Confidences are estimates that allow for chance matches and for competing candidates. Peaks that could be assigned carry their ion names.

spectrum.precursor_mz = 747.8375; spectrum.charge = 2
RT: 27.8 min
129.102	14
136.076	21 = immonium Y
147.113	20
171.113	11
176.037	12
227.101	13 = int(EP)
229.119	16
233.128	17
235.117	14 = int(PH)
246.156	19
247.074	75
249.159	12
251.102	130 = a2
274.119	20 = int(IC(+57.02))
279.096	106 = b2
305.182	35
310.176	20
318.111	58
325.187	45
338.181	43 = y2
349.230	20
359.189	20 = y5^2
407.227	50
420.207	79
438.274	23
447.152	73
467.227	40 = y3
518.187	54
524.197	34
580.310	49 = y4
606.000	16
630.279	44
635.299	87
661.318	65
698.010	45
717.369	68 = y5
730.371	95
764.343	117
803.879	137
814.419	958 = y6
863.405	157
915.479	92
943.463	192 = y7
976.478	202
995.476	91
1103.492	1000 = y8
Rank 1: DYIC(+57.02)EPHLEYR (confidence 0.99)
Modified residues: carbamidomethylation on C4 | Monoisotopic mass: 1493.6609 Da | Precursor error: -0.3 ppm | Bond coverage: 8 of 10 | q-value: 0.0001 | Protein match: Vacuolar proton pump subunit B (CHLRE_02g076350v5, A8IA45) | Location: 22-32 | Species: Chlamydomonas reinhardtii | Measured neutral mass: 1493.660 Da

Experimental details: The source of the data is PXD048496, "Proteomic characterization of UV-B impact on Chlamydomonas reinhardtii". Species: Chlamydomonas reinhardtii. Conditions of this sample: material: cells, membrane-enriched pellet; treatment: control (UV-B blocked); time: 16 h; medium: High Salt Medium. The protease here was trypsin. Tandem mass spectra were obtained on Q Exactive HF.